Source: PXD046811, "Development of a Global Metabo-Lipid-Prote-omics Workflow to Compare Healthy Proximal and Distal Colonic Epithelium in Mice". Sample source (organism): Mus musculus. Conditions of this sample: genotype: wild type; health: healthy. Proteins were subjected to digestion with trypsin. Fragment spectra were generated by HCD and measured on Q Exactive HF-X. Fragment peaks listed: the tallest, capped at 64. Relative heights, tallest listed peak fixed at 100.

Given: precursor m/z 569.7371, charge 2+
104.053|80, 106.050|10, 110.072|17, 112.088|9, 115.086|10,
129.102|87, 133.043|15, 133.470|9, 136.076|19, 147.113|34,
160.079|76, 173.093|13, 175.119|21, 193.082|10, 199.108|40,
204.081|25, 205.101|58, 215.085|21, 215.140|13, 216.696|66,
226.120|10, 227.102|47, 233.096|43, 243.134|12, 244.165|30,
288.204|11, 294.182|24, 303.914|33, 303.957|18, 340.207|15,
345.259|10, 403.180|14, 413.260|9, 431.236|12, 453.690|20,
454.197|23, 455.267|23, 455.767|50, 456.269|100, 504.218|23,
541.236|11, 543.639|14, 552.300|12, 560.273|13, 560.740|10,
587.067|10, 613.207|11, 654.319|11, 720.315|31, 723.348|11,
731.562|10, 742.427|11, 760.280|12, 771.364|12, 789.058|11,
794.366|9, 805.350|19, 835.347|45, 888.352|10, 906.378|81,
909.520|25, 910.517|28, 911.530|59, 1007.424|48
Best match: MTADC[+57.0215]EHFK (prob. 99%)
Calculated monoisotopic mass: 1137.4583 Da; Error: +1.2 ppm; Intensity explained: 39%; Cleavages seen: 7 of 8; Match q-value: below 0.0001; Protein: Beta-1,3-galactosyl-O-glycosyl-glycoprotein beta-1,6-N-acetylglucosaminyltransferase 3 (Gcnt3, Q5JCT0); Residues: 106-114; Neutral mass: 1137.460 Da; Residues whose order the peaks leave open: C5-E6
Assignments: 147.113 is y_1; 294.182 is y_2; 431.236 is y_3; 720.315 is y_5; 835.347 is y_6; 906.378 is y_7; 453.690 is y_7(2+); 1007.424 is y_8; 504.218 is y_8(2+); 233.096 is b_2; 129.102 is y_1-H2O; 215.085 is b_2-H2O; 205.101 is a_2; 560.740 is p-H2O(2+); 104.053 is imm M; 110.072 is imm H; 133.043 is imm C(cam)